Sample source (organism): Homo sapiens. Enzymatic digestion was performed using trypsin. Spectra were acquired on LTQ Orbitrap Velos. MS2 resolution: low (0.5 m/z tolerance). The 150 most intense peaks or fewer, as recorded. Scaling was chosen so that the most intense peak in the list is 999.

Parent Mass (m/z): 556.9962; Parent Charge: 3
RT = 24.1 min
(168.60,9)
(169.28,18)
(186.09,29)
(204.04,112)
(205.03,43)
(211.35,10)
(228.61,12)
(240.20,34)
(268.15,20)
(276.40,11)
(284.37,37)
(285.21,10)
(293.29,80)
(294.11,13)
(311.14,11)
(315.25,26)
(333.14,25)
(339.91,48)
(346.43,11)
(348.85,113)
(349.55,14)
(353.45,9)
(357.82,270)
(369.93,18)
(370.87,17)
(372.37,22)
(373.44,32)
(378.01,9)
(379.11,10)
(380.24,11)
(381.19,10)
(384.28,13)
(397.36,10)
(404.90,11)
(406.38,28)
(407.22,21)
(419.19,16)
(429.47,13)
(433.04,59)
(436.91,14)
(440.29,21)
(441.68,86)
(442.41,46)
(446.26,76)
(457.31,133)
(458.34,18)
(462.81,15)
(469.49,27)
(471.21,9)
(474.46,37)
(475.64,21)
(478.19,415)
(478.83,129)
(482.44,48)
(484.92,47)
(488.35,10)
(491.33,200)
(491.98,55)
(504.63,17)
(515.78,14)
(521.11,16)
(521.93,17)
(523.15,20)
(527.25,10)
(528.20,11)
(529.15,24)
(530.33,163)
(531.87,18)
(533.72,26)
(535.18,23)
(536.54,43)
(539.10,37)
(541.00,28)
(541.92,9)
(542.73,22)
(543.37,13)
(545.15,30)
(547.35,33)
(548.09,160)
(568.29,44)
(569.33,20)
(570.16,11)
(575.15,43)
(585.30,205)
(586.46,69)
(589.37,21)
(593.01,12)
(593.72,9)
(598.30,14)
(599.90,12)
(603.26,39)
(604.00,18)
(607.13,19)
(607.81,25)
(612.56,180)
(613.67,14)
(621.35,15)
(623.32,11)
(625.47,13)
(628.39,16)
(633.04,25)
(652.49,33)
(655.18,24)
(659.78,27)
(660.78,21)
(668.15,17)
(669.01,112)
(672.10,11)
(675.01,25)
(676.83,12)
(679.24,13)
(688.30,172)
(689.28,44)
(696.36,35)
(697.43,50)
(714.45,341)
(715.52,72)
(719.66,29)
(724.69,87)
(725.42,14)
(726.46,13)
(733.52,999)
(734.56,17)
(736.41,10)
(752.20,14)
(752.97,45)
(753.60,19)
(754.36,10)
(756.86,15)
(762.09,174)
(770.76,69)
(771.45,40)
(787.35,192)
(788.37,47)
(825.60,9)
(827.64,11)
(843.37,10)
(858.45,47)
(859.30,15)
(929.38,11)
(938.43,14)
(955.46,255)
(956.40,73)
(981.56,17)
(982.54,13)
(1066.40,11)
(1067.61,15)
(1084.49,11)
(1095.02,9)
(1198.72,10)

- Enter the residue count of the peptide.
  Peptide length = 15 residues.

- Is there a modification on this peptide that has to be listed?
  Nope.

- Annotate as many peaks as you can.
  - y2, 204.04
- y3, 333.14
- y4, 446.26
- y5, 575.15
- y6, 688.30
- y7, 787.35
- y8, 858.45
- y9, 955.46
- y9++, 478.19
- y10++, 542.73
- b4, 457.31
- b5, 585.30
- b5++, 293.29
- b6, 714.45
- b6++, 357.82
- b8++, 441.68
- b9++, 491.33
- b10++, 548.09
- b11++, 612.56
- b12++, 669.01
- b13++, 733.52
- b14++, 762.09
- y2-H2O, 186.09
- b5-NH3, 568.29
- b6-H2O, 696.36
- b6-H2O++, 348.85
- b13-H2O++ or b13-NH3++, 724.69
- b4 isotope, 458.34
- b5-NH3 isotope, 569.33
- b5 isotope, 586.46
- y6 isotope, 689.28
- b6 isotope, 715.52
- y7 isotope, 788.37
- y8 isotope, 859.30
- y9 isotope, 956.40

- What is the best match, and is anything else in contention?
  RATKKEPAVLELEGK
P(correct): 99%

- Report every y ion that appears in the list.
  y2, y3, y4, y5, y6, y7, y8, y9 and y10.

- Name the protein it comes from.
  Adenylyl cyclase-associated protein 1 (CAP1, Q01518), residues 313 to 327.